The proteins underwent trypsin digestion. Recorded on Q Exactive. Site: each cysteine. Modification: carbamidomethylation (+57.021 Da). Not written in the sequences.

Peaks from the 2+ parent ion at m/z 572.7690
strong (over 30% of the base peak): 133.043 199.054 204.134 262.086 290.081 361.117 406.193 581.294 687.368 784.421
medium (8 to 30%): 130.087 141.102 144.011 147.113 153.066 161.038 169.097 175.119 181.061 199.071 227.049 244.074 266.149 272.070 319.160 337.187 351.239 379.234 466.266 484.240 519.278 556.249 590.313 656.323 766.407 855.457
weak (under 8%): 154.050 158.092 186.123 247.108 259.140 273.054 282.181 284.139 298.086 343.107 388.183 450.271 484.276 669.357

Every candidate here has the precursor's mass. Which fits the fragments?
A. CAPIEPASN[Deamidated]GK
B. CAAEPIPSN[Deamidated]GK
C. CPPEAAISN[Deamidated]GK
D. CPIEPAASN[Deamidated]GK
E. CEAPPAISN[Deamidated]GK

(E)
Matches among the b and y ions: 4 for A, 4 for B, 6 for C, 4 for D and 11 for E.

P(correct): 99%
Marked peaks: 147.11: y1, 204.13: y2, 319.16: y3, 406.19: y4, 519.28: y5, 590.31: y6, 687.37: y7, 784.42: y8, 855.46: y9, 290.08: b2, 361.12: b3, 130.09: y1-NH3, 186.12: y2-H2O, 388.18: y4-H2O, 669.36: y7-H2O, 766.41: y8-H2O, 484.24: y10-NH3^2, 272.07: b2-H2O, 343.11: b3-H2O, 133.04: a1, 262.09: a2, 141.10: int. AP-CO, 169.10: int. AP, 266.15: int. APP, 282.18: int. PAI, 337.19: int. APPA, 379.23: int. PPAI, 466.27: int. PPAIS, 581.29: int. PPAISN[Deamidated]